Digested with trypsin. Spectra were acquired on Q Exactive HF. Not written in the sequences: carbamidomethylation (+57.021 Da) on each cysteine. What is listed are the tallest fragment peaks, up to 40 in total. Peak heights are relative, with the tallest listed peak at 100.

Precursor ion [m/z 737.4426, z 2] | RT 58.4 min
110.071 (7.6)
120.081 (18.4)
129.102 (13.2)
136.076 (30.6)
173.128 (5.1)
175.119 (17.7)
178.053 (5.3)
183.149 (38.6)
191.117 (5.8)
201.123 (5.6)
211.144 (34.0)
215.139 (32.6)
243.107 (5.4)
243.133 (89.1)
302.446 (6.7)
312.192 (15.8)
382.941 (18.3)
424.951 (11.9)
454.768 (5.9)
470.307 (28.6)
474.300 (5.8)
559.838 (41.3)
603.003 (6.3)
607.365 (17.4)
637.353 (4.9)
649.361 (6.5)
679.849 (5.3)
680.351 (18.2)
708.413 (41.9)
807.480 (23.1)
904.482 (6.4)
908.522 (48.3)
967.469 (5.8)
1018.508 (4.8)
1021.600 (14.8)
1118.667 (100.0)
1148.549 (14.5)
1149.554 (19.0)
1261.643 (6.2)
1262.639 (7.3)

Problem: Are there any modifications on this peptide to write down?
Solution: No, nothing to report.

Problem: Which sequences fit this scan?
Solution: LEIPLTVTHPVVR (confidence 99%)

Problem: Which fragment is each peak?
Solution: 175.12: y1 | 470.31: y4 | 607.37: y5 | 708.41: y6 | 807.48: y7 | 908.52: y8 | 454.77: y8++ | 1118.67: y10 | 559.84: y10++ | 243.13: b2 | 215.14: a2 | 173.13: internal TV-CO | 183.15: internal IP-CO | 201.12: internal TV | 211.14: internal IP | 312.19: internal PLT | 649.36: internal PLTVTH | 110.07: imm. H

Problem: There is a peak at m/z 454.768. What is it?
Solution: mz=454.768; ion=y8++; description=the last 8 residues (TVTHPVVR), charge 2+

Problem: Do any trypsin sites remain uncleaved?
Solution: No, none.

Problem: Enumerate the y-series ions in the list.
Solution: y1, y4, y5, y6, y7, y8 and y10.